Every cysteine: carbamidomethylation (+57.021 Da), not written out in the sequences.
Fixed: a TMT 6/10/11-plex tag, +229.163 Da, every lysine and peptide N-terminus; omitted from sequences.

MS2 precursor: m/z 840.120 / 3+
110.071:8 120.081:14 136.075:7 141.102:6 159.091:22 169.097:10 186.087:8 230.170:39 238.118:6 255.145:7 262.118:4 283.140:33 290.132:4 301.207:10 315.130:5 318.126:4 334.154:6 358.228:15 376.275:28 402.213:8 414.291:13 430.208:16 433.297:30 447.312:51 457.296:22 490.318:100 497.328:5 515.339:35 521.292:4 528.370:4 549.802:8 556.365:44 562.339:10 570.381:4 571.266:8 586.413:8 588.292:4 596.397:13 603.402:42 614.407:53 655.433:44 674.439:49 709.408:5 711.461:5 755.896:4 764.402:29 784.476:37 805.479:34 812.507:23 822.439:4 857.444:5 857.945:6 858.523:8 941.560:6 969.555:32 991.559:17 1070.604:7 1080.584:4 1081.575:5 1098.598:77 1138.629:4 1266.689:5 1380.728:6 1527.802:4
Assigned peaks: 120.081: immonium F | 141.102: internal-PA-CO | 159.091: immonium W | 169.097: internal-PA | 186.087: internal-GQ | 230.170: cleaved tag | 262.118: internal-NF | 283.140: internal-PAN | 290.132: internal-WM-CO | 315.130: internal-EGQ | 318.126: internal-WM | 334.154: internal-FW | 358.228: b1 | 376.275: y1 | 430.208: internal-PANF | 433.297: y2 | 457.296: b2 | 490.318: y3 | 528.370: a3 | 556.365: b3 | 603.402: y4 | 655.433: b4 | 674.439: y5 | 784.476: b5 | 805.479: y6 | 941.560: a7 | 969.555: b7 | 991.559: y7 | 1070.604: a8 | 1080.584: b8-H2O | 1081.575: b8-NH3 | 1098.598: b8 | 1138.629: y8 | 1266.689: b10 | 1380.728: b11 | 1527.802: b12
Best hit: QVVVEGQEPANFWMALGGK [99%]
Formula: C109[13C]8H182N26[15N]2O31S; Bond coverage: 16 of 18; Species: Mus musculus; Observed mass: 2517.338 Da; Stretches of unproven order: G6-Q7, P9-A10

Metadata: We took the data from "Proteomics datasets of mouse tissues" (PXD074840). The sample originates from Mus musculus. The sample: strain: C57BL/6N; sex: male and female mixed in TMT set. Digestion: trypsin. The fragmentation method was HCD, and the measurements were made on Orbitrap Exploris 240.